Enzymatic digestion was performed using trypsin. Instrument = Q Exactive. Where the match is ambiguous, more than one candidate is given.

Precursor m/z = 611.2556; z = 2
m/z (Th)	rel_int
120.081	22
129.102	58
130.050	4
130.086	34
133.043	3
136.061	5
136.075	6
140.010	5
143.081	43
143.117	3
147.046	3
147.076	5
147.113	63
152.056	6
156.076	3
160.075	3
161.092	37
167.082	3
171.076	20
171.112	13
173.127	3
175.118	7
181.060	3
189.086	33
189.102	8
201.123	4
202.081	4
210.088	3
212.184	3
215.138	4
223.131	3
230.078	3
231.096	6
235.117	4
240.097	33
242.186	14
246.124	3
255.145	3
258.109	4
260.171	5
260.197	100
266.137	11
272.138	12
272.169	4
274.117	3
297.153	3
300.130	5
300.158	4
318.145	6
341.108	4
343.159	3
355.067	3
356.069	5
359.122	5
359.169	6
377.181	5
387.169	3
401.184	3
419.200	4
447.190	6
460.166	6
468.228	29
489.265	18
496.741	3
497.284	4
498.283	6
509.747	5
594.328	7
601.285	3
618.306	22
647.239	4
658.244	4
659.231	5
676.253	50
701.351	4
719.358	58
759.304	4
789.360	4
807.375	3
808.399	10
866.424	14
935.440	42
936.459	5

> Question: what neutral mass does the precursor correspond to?
1220.497 Da, from (m/z − 1.00728) × 2.

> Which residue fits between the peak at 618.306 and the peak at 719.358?
Gap of 101.052 observed, consistent with residue mass 101.048 for threonine (T).

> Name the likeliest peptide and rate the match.
STS[Phospho]FTENDLK (0.99)

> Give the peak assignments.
{"147.113": "y1+", "260.197": "y2+", "489.265": "y4+", "618.306": "y5+", "719.358": "y6+", "866.424": "y7+", "189.086": "b2+", "129.102": "y1-H2O+", "130.086": "y1-NH3+", "242.186": "y2-H2O+", "601.285": "y5-NH3+", "701.351": "y6-H2O+", "935.440": "y8-H3PO4+", "468.228": "y8-H3PO4++", "171.076": "b2-H2O+", "258.109": "b3-H3PO4+", "161.092": "a2+", "202.081": "int. ND-CO", "230.078": "int. ND", "231.096": "int. TE", "341.108": "int. END-H2O", "343.159": "int. NDL", "359.122": "int. END", "460.166": "int. TEND", "120.081": "imm F"}